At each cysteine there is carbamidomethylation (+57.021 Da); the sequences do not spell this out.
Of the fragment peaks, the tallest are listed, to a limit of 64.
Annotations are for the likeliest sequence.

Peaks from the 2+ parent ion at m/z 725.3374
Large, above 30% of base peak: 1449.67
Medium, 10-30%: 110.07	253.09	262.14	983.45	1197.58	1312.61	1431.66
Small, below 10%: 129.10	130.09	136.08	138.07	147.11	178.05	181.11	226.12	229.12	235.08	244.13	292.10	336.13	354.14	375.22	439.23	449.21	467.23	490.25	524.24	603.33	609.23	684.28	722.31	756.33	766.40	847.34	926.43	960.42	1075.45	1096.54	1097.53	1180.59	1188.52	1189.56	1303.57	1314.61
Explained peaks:
ion	m/z
imm. H	110.07
y1-H2O	129.10
y1-NH3	130.09
imm. Y	136.08
y1	147.11
int(LD)	229.12
b2-H2O	235.08
y2-H2O	244.13
b2	253.09
y2	262.14
b3-H2O	336.13
b3	354.14
y3	375.22
a4	439.23
b4-H2O	449.21
b4	467.23
y4	490.25
b5	524.24
y5	603.33
b6	684.28
y6	766.40
b7	847.34
y7	926.43
b8	960.42
y8	983.45
b9	1075.45
y9	1096.54
y10	1197.58
b11	1303.57
y11	1312.61
precursor	1449.67
Peptide call: HDTIGCYLDIDK, near certain
Mods: only the fixed ones
Theoretical neutral mass: 1448.6606 Da
Intensity explained: 88%
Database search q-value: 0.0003
Species: Homo sapiens
Neutral mass: 1448.660 Da
Peptide ends: one end was not made by the enzyme
Order not shown by the fragments: none

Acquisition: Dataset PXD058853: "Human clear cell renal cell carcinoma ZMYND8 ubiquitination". Taxonomy: Homo sapiens. Protein cleavage by trypsin. Spectrometer: LTQ Orbitrap Elite. The peak lists were processed by MaxQuant, which moves fragments of known charge to their 1+ m/z.